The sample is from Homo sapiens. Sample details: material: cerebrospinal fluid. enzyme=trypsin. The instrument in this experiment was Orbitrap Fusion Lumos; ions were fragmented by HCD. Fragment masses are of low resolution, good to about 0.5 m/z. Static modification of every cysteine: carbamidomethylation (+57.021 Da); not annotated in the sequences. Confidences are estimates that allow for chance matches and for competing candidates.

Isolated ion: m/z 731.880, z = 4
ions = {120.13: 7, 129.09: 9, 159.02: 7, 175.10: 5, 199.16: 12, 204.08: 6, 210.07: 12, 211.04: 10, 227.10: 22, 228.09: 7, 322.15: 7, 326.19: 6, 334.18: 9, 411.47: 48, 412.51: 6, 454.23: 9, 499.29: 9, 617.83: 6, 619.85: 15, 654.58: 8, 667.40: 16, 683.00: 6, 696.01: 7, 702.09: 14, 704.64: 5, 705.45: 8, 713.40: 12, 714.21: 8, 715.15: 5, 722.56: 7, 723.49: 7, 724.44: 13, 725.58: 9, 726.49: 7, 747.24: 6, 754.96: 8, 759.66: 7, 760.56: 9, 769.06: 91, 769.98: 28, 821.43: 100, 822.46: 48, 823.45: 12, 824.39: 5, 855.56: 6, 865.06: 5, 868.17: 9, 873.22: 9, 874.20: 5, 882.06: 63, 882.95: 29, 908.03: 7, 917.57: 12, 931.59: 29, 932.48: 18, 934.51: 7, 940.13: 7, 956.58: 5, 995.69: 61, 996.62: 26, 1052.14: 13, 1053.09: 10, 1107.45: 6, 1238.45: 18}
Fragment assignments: 175.10 y1, 334.18 y6^2, 411.47 y8^2, 499.29 y4, 654.58 b13^2, 667.40 y6, 702.09 b20^3, 713.40 b8, 724.44 y7, 769.06 b15^2, 821.43 y8, 822.46 y8+i, 873.22 b17-H2O^2 or y16^2, 882.06 b17^2, 917.57 y9-NH3 or b27^3, 931.59 b18^2, 934.51 y9, 995.69 b19^2, 1052.14 b20^2
Match: HGSGESSAPLRVETQPEVQLPGPAPNLR via the M+1 peak 40%